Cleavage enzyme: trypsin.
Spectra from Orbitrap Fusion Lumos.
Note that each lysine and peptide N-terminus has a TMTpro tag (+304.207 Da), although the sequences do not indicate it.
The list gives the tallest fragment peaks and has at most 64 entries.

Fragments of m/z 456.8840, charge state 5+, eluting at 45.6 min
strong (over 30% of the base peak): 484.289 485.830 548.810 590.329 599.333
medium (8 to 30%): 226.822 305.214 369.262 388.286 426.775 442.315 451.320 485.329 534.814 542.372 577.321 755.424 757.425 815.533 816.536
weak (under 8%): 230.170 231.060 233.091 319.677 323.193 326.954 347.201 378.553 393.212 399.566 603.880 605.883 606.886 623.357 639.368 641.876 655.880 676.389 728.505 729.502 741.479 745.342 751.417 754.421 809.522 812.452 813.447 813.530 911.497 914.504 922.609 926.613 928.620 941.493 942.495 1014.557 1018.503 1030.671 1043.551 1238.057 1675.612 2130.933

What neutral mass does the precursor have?
Subtract 1.00728 from the m/z and multiply the result by 5: 2279.384 Da.

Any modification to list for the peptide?
No modification to report.

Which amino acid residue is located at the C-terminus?
K, lysine.

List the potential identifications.
KDDETLSKK [almost certain]

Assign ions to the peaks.
231.06,int DD
305.21,intact tag
369.26,b_1^2
426.78,b_2^2
442.32,y_2^2
451.32,y_1
484.29,b_3^2
485.83,y_3^2
542.37,y_4^2
548.81,b_4^2
590.33,b_5-18^2
599.33,b_5^2
655.88,b_6^2

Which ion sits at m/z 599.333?
It is b_5^2 at m/z 599.333: the first 5 residues (KDDET), charge 2+.

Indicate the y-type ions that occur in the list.
y1, y2, y3 and y4.